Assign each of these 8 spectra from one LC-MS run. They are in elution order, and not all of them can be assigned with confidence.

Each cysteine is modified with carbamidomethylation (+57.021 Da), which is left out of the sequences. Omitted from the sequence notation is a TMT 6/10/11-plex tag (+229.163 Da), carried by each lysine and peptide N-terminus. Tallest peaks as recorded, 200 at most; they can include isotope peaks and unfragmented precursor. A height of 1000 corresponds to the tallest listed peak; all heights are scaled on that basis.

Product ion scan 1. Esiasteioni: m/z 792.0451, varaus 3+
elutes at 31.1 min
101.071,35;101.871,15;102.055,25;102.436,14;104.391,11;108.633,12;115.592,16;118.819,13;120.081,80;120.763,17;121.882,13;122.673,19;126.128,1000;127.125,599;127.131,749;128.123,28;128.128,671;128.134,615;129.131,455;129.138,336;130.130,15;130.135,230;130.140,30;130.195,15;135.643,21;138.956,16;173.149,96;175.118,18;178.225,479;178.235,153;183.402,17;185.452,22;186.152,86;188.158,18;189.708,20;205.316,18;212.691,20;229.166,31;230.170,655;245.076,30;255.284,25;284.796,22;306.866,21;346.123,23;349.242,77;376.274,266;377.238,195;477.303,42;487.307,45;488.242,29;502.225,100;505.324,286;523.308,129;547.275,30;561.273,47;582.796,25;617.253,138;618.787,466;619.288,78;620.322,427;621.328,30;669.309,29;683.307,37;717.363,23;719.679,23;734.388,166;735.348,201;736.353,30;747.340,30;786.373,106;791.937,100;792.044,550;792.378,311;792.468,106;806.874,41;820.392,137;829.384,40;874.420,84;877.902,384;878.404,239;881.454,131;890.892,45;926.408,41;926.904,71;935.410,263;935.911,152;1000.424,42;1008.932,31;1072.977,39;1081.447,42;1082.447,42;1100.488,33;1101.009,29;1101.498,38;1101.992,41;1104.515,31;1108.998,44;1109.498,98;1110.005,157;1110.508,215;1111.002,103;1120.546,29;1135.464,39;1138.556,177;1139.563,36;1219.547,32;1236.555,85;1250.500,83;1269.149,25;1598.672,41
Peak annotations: y(1) +K 376.274, y(2) +E 505.324, y(4) +ND 734.388, y(5) +F 881.454, y(7) +EQ 1138.556, y(11)^2 820.392, b(1) +F 377.238, b(3) +QN[Deamidated] 620.322, b(4) +D 735.348, b(7)^2 +RTE 561.273, b(8) +D 1236.555, b(8)^2 618.787, b(9)^2 +E 683.307, b(10)^2 +Q 747.340, b(12)^2 +FN 877.902, b(13)^2 +D 935.410, y(2)-H2O 487.307, y(4)-NH3 717.363, y(7)-H2O 1120.546, b(5)-NH3 874.420, b(6)-NH3^2 488.242, b(7)-NH3 1104.515, b(8)-NH3 1219.547, b(13)-H2O^2 926.408, b(13)-NH3^2 926.904, a(1) 349.242, a(2) 477.303, prec-NH3^3 786.373, prec^3 792.044, int ED 245.076, int TED 346.123, int DRTE 502.225, imm(Q) 101.071, imm(E) 102.055, imm(F) 120.081, intact tag 230.170, reporter 126.128, reporter 127.125, reporter 127.131, reporter 128.123, reporter 128.128, reporter 128.134, reporter 129.131, reporter 129.138, reporter 130.130, reporter 130.135, reporter 130.140, b(8)^2+i 619.288, b(3)+i 621.328, b(4)+i 736.353, prec^3+i 792.378, b(12)^2+i 878.404, b(13)^2+i 935.911, y(7)+i 1139.563
Sequence: FQN[Deamidated]DRTEDEQFNDEK
Reliability: 90%
Runners-up: FQ[Deamidated]NDRTEDEQFNDEK (prob. 10%)
The site of the modification is ambiguous.
Molecular formula: C95[13C]8H154N24[15N]2O38
Precursor mass error: +0.3 ppm
Intensity explained: 78%
Backbone bonds with an ion: 11 of 14

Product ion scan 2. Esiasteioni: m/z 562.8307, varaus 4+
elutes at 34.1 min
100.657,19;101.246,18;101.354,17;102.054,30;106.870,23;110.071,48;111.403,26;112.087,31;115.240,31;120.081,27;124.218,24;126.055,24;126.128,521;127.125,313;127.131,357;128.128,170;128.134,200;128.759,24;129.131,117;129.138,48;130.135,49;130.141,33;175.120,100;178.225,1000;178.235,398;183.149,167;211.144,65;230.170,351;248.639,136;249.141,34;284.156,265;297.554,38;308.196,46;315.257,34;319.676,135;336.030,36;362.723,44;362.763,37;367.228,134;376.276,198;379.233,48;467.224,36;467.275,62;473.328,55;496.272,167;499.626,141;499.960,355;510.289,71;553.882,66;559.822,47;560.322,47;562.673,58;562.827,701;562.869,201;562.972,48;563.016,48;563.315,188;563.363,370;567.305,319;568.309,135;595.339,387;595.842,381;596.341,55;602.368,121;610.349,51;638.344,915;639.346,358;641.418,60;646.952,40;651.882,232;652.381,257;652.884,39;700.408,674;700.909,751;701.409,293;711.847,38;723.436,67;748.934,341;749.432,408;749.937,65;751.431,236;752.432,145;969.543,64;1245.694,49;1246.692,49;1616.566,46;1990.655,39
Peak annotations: y(1) +K 376.276, y(3) +PE 602.368, y(7)^2 510.289, y(8)^2 +V 559.822, y(9)^2 +A 595.339, y(10)^2 +L 651.882, y(11)^2 +P 700.408, y(11)^3 467.275, y(12)^2 +P 748.934, y(12)^3 499.626, b(1) +H 367.228, b(2) +E 496.272, b(2)^2 248.639, b(3) +A 567.305, b(3)^2 284.156, b(4) +A 638.344, b(4)^2 319.676, b(5) +I 751.431, a(4) 610.349, a(5) 723.436, int IP-CO 183.149, int IP 211.144, int IPP 308.196, int AIPP 379.233, imm(E) 102.054, imm(H) 110.071, imm(R-NH3) 112.087, intact tag 230.170, reporter 126.128, reporter 127.125, reporter 127.131, reporter 128.128, reporter 128.134, reporter 129.131, reporter 129.138, reporter 130.135, reporter 130.141, b(2)^2+i 249.141, y(12)^3+i 499.960, y(8)^2+i 560.322, b(3)+i 568.309, y(9)^2+i 595.842, y(9)^2+2i 596.341, b(4)+i 639.346, y(10)^2+i 652.381, y(10)^2+2i 652.884, y(11)^2+i 700.909, y(11)^2+2i 701.409, y(12)^2+i 749.432, y(12)^2+2i 749.937, b(5)+i 752.432
Sequence: HEAAIPPLAVSSSRPEK via the M+1 peak
Reliability: 90%
Runners-up: none found
Molecular formula: C94[13C]8H169N25[15N]2O29
Intensity explained: 72%
Backbone bonds with an ion: 12 of 16

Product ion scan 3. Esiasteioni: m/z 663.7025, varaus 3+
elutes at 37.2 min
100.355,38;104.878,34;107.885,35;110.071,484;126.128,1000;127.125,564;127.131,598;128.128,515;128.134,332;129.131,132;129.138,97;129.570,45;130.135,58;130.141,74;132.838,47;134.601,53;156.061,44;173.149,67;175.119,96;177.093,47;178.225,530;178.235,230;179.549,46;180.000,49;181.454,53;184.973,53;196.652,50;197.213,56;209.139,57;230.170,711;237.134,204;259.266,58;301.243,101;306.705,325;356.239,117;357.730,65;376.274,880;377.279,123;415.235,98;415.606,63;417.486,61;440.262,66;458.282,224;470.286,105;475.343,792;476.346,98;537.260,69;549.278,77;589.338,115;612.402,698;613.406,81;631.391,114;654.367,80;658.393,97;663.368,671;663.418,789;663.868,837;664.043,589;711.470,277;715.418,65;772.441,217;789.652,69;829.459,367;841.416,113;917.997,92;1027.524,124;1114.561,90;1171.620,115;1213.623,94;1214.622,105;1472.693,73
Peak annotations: y(1) +K 376.274, y(2) +V 475.343, y(3) +H 612.402, y(3)^2 306.705, y(4) +V 711.470, y(4)^2 356.239, b(2) +VE 458.282, b(4) +LS 658.393, b(5) +G 715.418, b(6) +G 772.441, b(7) +G 829.459, b(9)-CH4SO 1027.524, b(10)-CH4SO 1114.561, b(11)-CH4SO 1213.623, a(1) 301.243, prec^3 663.368, int VH-CO 209.139, int VH 237.134, imm(H) 110.071, intact tag 230.170, reporter 126.128, reporter 127.125, reporter 127.131, reporter 128.128, reporter 128.134, reporter 129.131, reporter 129.138, reporter 130.135, reporter 130.141, y(1)+i 377.279, y(2)+i 476.346, y(3)+i 613.406, b(11)-CH4SO+i 1214.622
Sequence: VELSGGGM[Oxidation]DSVVHVK via the M+1 peak
Reliability: 99%
Runners-up: none found
Molecular formula: C80[13C]8H148N20[15N]2O27S
Intensity explained: 67%
Backbone bonds with an ion: 9 of 14

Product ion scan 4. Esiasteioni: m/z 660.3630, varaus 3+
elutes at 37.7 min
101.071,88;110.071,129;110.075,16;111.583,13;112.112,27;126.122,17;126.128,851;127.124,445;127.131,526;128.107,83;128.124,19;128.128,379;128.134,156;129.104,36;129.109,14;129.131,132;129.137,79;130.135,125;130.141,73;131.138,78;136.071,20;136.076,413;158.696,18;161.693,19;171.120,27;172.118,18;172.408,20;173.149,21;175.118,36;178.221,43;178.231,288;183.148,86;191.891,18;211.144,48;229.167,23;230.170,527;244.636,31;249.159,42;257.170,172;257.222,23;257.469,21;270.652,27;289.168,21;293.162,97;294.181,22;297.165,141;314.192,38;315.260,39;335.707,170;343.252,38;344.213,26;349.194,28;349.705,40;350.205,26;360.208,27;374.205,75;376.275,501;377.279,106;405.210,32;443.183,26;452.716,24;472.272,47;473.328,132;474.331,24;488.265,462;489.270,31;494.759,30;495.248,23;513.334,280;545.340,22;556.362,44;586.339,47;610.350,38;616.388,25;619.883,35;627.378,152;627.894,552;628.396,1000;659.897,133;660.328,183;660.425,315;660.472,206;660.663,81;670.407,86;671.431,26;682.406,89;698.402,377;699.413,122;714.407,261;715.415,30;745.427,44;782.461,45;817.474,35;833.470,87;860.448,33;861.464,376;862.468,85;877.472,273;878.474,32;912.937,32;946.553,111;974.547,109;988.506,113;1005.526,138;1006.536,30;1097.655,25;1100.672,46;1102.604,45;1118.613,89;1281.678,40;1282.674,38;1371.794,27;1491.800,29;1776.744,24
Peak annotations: y(1) +K 376.275, y(2) +H 513.334, y(2)^2 257.170, y(3) +N 627.378, y(3)^2 314.192, y(4) +S 714.407, y(5) +Y 877.472, y(6) +Q 1005.526, y(7) +I 1118.613, y(8) +Y 1281.678, b(1) +N 344.213, b(2) +Q 472.272, b(4) +P[Oxidation]I 698.402, b(5) +Y 861.464, b(6) +I 974.547, b(7) +Q 1102.604, y(3)-NH3 610.350, y(4)-NH3^2 349.194, y(5)-NH3 860.448, y(6)-NH3 988.506, y(6)-NH3^2 494.759, a(4) 670.407, a(5) 833.470, a(6) 946.553, int YIQ 405.210, imm(Q) 101.071, imm(H) 110.071, imm(Y) 136.076, intact tag 230.170, reporter 126.122, reporter 126.128, reporter 127.124, reporter 127.131, reporter 128.124, reporter 128.128, reporter 128.134, reporter 129.131, reporter 129.137, reporter 130.135, reporter 130.141, reporter 131.138, y(1)+i 377.279, y(4)+i 715.415, b(5)+i 862.468, y(5)+i 878.474, y(6)+i 1006.536, y(8)+i 1282.674
Sequence: NQP[Oxidation]IYIQYSNHK
Reliability: 30%
Runners-up: none found

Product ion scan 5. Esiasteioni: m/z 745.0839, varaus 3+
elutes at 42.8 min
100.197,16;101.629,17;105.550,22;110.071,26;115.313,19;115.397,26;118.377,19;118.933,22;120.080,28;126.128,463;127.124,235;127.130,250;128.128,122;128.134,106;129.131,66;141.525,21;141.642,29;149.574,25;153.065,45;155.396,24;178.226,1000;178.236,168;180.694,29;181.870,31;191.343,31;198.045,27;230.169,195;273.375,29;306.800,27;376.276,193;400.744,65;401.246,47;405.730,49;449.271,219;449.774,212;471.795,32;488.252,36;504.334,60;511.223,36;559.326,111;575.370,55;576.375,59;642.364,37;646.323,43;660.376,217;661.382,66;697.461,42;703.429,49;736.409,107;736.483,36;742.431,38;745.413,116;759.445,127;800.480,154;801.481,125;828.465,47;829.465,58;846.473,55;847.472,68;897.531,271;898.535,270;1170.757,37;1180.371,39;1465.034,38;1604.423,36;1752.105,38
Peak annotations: y(1) +K 376.276, y(2) +Q 504.334, y(3) +A 575.370, y(4) +Q 703.429, y(5) +P 800.480, y(5)^2 400.744, y(6) +P 897.531, y(6)^2 449.271, b(3) +ESL 559.326, b(4) +T 660.376, b(5) +V 759.445, b(6) +S 846.473, b(4)-H2O 642.364, b(6)-H2O 828.465, intact tag 230.169, reporter 126.128, reporter 127.124, reporter 127.130, reporter 128.128, reporter 128.134, reporter 129.131, y(5)^2+i 401.246, y(6)^2+i 449.774, y(3)+i 576.375, b(4)+i 661.382, y(5)+i 801.481, b(6)-H2O+i 829.465, b(6)+i 847.472, y(6)+i 898.535
Sequence: ESLTVSM[Oxidation]LASAPPQAQK via the M+1 peak
Reliability: 99%
Runners-up: none found
Molecular formula: C91[13C]8H168N22[15N]2O31S
Intensity explained: 62%
Backbone bonds with an ion: 10 of 16

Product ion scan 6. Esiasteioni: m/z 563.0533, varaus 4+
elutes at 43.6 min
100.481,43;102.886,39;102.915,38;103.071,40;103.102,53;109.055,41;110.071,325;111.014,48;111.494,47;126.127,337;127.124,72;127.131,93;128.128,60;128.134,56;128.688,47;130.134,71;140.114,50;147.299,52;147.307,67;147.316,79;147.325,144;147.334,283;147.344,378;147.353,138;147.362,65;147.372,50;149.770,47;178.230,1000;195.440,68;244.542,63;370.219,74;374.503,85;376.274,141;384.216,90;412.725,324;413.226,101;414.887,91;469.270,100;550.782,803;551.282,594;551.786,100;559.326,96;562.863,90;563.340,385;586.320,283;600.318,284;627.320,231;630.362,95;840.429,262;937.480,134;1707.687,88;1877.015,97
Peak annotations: -
Sequence: no peptide assigned

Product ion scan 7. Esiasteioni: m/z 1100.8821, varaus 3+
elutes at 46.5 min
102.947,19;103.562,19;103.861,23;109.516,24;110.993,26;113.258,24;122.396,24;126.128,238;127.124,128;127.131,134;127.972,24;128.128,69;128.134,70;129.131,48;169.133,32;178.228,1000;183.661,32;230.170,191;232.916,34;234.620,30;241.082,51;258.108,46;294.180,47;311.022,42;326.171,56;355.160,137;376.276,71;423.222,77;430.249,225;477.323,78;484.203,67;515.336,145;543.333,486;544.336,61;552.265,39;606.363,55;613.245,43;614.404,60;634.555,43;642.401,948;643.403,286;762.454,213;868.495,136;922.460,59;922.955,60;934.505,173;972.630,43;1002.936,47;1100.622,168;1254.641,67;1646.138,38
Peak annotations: y(1) +K 376.276, y(2) +T 477.323, y(3) +E 606.363, y(5) +GV 762.454, y(7) +GD 934.505, y(16)^2 922.460, b(2) +AE 430.249, b(3) +L 543.333, b(4) +V 642.401, b(6) +PE 868.495, b(9) +QEE 1254.641, a(3) 515.336, a(4) 614.404, int EQ 258.108, int PPV 294.180, int VPE 326.171, int PEQ 355.160, int PPVE 423.222, int PEQE 484.203, int PPVEE 552.265, int PEQEE 613.245, intact tag 230.170, reporter 126.128, reporter 127.124, reporter 127.131, reporter 128.128, reporter 128.134, reporter 129.131, b(3)+i 544.336, b(4)+i 643.403, y(16)^2+i 922.955
Sequence: AELVPEQEEAMPPVEESEAAGDGVETK via the M+1 peak
Reliability: 90%
Runners-up: none found
Molecular formula: C135[13C]8H229N31[15N]2O53S
Intensity explained: 72%
Backbone bonds with an ion: 11 of 26

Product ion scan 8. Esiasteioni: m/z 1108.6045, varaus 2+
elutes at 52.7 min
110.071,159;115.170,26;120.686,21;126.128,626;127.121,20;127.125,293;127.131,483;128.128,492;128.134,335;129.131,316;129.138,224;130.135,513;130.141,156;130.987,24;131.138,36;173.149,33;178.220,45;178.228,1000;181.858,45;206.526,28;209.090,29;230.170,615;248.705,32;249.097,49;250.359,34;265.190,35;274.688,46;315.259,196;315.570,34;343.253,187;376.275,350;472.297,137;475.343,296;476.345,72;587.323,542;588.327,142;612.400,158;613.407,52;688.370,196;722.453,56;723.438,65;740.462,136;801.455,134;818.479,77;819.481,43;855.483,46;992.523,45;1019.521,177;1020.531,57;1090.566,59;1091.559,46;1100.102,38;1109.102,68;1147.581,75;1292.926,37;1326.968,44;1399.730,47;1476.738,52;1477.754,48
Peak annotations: y(1) +K 376.275, y(2) +V 475.343, y(3) +H 612.400, y(4) +Q 740.462, y(5) +D 855.483, b(1) +L 343.253, b(2) +E 472.297, b(3) +D 587.323, b(4) +T 688.370, b(5) +L 801.455, b(6) +W[Dioxidation] 1019.521, b(7) +A 1090.566, b(8) +G 1147.581, b(11) +LTD 1476.738, y(4)-H2O 722.453, y(4)-NH3 723.438, a(1) 315.259, imm(H) 110.071, intact tag 230.170, reporter 126.128, reporter 127.121, reporter 127.125, reporter 127.131, reporter 128.128, reporter 128.134, reporter 129.131, reporter 129.138, reporter 130.135, reporter 130.141, reporter 131.138, y(2)+i 476.345, b(3)+i 588.327, y(3)+i 613.407, b(6)+i 1020.531, b(11)+i 1477.754
Sequence: LEDTLW[Dioxidation]AGLTDQHVK
Reliability: 90%
Runners-up: none found
Molecular formula: C93[13C]8H160N22[15N]2O31
Precursor mass error: +2.4 ppm
Intensity explained: 80%
Backbone bonds with an ion: 13 of 14

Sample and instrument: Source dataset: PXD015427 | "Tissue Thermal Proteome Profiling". Sample origin: Rattus norvegicus. Protein digestion was performed with trypsin. The mass spectrometer used was Q Exactive, with HCD as the fragmentation method.